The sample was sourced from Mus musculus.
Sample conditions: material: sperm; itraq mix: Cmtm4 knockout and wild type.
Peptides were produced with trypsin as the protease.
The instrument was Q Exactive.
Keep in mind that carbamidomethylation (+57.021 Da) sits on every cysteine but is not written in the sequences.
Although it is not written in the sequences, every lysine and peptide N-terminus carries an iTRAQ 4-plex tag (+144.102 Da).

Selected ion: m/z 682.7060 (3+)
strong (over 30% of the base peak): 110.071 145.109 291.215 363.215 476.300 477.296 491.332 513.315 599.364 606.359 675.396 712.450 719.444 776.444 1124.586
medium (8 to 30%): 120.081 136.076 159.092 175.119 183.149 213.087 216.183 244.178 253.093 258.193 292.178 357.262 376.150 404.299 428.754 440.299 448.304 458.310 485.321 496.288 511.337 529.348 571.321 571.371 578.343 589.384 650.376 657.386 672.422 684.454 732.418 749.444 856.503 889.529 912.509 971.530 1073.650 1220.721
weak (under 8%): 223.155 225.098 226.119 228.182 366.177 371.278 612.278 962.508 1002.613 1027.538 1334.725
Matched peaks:
291.215 → y1 +K
404.299 → y2 +L
491.332 → y3 +S
606.359 → y4 +D
719.444 → y5 +L
856.503 → y6 +H
428.754 → y6++
971.530 → y7 +N[Deamidated]
571.321 → y9++ +GL
244.178 → b1 +V
357.262 → b2 +I
458.310 → b3 +T
529.348 → b4 +A
962.508 → b8
440.299 → b3-H2O
511.337 → b4-H2O
216.183 → a1
366.177 → internal-LN[Deamidated]H
110.071 → imm(H)
120.081 → imm(F)
145.109 → intact tag
Leading candidate: VITAFNDGLN[Deamidated]HLDSLK (99%)
Formula: C86[13C]6H148N22[15N]2O28; Error: -3.7 ppm; Share of listed intensity explained: 39%; Backbone bonds with an ion: 13 of 15; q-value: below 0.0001; Residues the ladder does not order: F5-D7